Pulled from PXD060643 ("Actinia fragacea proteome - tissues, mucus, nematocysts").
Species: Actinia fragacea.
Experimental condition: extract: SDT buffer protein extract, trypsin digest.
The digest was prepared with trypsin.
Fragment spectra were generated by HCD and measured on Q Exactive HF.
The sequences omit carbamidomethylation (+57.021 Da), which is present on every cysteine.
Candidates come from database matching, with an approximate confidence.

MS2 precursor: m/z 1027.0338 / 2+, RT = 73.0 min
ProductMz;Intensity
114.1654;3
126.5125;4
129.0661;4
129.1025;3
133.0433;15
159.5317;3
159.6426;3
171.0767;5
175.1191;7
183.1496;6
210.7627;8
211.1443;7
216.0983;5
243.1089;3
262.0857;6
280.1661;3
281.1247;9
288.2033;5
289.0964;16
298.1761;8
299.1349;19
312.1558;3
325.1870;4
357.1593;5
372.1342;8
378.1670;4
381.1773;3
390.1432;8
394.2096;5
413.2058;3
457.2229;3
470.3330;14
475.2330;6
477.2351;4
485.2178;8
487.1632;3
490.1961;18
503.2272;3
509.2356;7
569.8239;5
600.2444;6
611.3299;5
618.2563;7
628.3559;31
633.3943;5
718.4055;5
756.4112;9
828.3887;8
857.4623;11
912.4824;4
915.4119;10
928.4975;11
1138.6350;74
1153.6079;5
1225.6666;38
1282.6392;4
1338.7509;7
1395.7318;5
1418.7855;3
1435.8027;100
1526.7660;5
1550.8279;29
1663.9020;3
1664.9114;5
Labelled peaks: 175.12 [y1], 288.20 [y2], 628.36 [y5], 756.41 [y6], 857.46 [y7], 928.50 [y8], 1138.64 [y10], 569.82 [y10^2], 1225.67 [y11], 1338.75 [y12], 1435.80 [y13], 718.41 [y13^2], 1550.83 [y14], 1663.90 [y15], 129.07 [b2], 289.10 [b3], 390.14 [b4], 503.23 [b5], 618.26 [b6], 828.39 [b8], 611.33 [y5-17], 1418.79 [y13-17], 372.13 [b4-18], 485.22 [b5-18], 600.24 [b6-18], 475.23 [a5], 183.15 [int(PL-28)], 211.14 [int(PL)], 262.09 [int(CT)], 280.17 [int(PLS-18)], 298.18 [int(PLS)], 413.21 [int(DPLS)], 490.20 [int(CTLD)], 133.04 [immonium C(cam)], 1664.91 [y15 iso1]
Best candidate: GACTLDPLSPLATQPGWIR
Confidence in the match: 99%
Modified residues: only the fixed ones
Precursor error: +3.3 ppm
Explained intensity: 75%
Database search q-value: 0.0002
Source protein: Uncharacterized protein LOC116306272 (LOC116306272, A0A6P8IXM4)
Protein positions: 57-75
Measured neutral mass: 2052.053 Da
Residues whose order the peaks leave open: G1-A2, P10-L11, P15-W17